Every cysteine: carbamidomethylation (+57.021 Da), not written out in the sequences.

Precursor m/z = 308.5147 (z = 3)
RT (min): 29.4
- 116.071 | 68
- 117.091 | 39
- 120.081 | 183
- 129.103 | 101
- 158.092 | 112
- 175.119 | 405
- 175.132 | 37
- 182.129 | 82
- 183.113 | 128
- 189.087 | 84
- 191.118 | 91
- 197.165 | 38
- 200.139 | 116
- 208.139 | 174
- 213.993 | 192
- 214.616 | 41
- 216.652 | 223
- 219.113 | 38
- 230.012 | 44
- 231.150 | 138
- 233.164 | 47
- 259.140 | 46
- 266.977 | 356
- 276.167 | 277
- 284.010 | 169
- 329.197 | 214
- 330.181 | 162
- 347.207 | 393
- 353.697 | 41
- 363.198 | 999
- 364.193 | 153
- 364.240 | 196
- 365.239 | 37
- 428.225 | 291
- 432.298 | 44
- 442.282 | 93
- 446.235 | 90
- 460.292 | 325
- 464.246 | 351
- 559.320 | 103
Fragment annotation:
mz,ion
175.12,y1
276.17,y2
363.20,y3
464.25,y4
200.14,b2
347.21,b3
460.29,b4
158.09,y1-17
259.14,y2-17
446.24,y4-18
559.32,y5-18
353.70,y6-18^2
182.13,b2-18
183.11,b2-17
329.20,b3-18
330.18,b3-17
442.28,b4-18
432.30,a4
189.09,int(TS)
191.12,int(AF-28)
219.11,int(AF)
120.08,imm(F)
Proposed peptide: KAFITSTR - 99%
Mods: none
Molecular formula: C41H70N12O12
Precursor error: -1.5 ppm
Intensity explained: 65%
Bond coverage: 6 of 7
Organism: Homo sapiens
Residues the ladder does not order: K1-A2

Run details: Sampled organism(s): Homo sapiens. Proteolysis was carried out with trypsin. MS2 fragmentation method: HCD.